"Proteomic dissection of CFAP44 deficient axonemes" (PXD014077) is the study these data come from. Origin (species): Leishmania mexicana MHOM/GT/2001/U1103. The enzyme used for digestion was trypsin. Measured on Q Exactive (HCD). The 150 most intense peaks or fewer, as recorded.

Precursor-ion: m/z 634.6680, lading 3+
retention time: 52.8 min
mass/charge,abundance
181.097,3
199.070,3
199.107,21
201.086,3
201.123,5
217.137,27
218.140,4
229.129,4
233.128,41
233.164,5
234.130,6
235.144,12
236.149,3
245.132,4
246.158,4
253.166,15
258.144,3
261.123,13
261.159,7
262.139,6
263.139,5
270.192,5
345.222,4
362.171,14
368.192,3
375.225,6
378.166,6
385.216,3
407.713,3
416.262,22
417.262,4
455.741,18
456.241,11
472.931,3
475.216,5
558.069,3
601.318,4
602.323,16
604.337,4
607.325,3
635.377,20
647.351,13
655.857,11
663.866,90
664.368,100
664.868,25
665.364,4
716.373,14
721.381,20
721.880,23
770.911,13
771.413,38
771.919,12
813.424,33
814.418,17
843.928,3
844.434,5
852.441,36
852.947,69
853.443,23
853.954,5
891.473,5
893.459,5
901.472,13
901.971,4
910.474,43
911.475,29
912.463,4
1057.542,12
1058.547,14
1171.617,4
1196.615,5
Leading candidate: TPYVDLRFPPNGEAVAR
Confidence: 0.99
Also possible: none found
Mods: none
Chemical formula: C86H132N24O25
Share of listed intensity explained: 76%
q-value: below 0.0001
Source protein: Calpain catalytic domain-containing protein (LmxM_30_0440_1, E8NHG6)
Position in protein: 213-229
Observed mass: 1900.982 Da
Order not fixed by the main ion series: T1-P2, G12-E13, A16-R17
Peak identities: 246.158 y2, 345.222 y3, 416.262 y4, 602.323 y6, 716.373 y7, 813.424 y8, 910.474 y9, 455.741 y9^2, 1057.542 y10, 607.325 y11^2, 663.866 y12^2, 721.381 y13^2, 770.911 y14^2, 852.441 y15^2, 199.107 b2, 362.171 b3, 229.129 y2-17, 893.459 y9-17, 1196.615 y11-17, 843.928 y15-17^2, 181.097 b2-18, 201.086 EA internal, 233.128 PY-28 internal, 235.144 YV-28 internal, 261.123 PY internal, 263.139 YV internal, 270.192 LR internal, 378.166 YVD internal, 417.262 LRF internal, 475.216 PYVD internal, 234.130 PY-28 internal 13C, 236.149 YV-28 internal 13C, 456.241 y9^2 13C, 664.368 y12^2 13C, 664.868 y12^2 13C2, 665.364 y12^2 13C3, 721.880 y13^2 13C, 844.434 y15-17^2 13C, 852.947 y15^2 13C, 853.443 y15^2 13C2, 911.475 y9 13C, 1058.547 y10 13C